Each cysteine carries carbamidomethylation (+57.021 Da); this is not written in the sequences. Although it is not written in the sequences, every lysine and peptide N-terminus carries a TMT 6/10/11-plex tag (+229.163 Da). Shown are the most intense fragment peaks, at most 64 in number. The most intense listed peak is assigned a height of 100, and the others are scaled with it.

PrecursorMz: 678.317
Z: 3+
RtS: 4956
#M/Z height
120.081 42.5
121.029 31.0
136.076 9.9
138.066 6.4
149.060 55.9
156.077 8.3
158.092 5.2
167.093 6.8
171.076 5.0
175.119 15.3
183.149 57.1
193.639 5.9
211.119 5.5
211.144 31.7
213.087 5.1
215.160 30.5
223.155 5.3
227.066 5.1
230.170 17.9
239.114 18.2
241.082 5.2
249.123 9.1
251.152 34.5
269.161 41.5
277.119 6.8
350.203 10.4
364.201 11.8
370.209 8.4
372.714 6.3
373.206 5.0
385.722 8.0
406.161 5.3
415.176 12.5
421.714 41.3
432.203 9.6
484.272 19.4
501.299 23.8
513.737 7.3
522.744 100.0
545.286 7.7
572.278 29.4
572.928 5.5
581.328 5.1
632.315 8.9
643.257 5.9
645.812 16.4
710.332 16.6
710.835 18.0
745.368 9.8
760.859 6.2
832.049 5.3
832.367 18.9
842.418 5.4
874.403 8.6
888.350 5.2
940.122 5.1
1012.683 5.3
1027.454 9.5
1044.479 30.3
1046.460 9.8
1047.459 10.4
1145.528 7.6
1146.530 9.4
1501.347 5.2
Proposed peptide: RDPEDSDVFEEDTHL - 0.99
Modified residues: only the fixed ones; Chemical formula: C83[13C]4H130N21[15N]O34; Explained intensity: 56%; Backbone bonds with an ion: 10 of 14; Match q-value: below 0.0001; Protein match: Podocalyxin-like protein 2 (Podxl2, Q8CAE9); Location: 589-603; Species: Mus musculus; Neutral mass: 2031.929 Da; Residues the ladder does not order: P3-E4, S6-D7, E11-D12, H14-L15
Annotation: 269.161 is y2 +HL, 370.209 is y3 +T, 193.639 is b1^2 +R, 501.299 is b2 +D, 251.152 is b2^2, 364.201 is b4^2 +PE, 842.418 is b5 +D, 421.714 is b5^2, 1044.479 is b7 +SD, 522.744 is b7^2, 572.278 is b8^2 +V, 645.812 is b9^2 +F, 710.332 is b10^2 +E, 832.367 is b12^2 +ED, 484.272 is b2-NH3, 581.328 is b3-NH3, 1027.454 is b7-NH3, 513.737 is b7-H2O^2, 211.119 is internal TH-CO, 213.087 is internal DP, 239.114 is internal TH, 249.123 is internal FE-CO, 277.119 is internal FE, 406.161 is internal FEE, 643.257 is internal PEDSDV, 120.081 is imm(F), 230.170 is tag ion, 710.835 is b10^2 iso1

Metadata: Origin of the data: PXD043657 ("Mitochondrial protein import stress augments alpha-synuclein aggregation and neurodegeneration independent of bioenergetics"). Biological source: Mus musculus. Experimental condition: material: spinal cord, Triton X-100 insoluble fraction; extract: 0.5% Triton X-100 insoluble fraction. The proteins were cleaved with trypsin. Recorded on Orbitrap Fusion Lumos.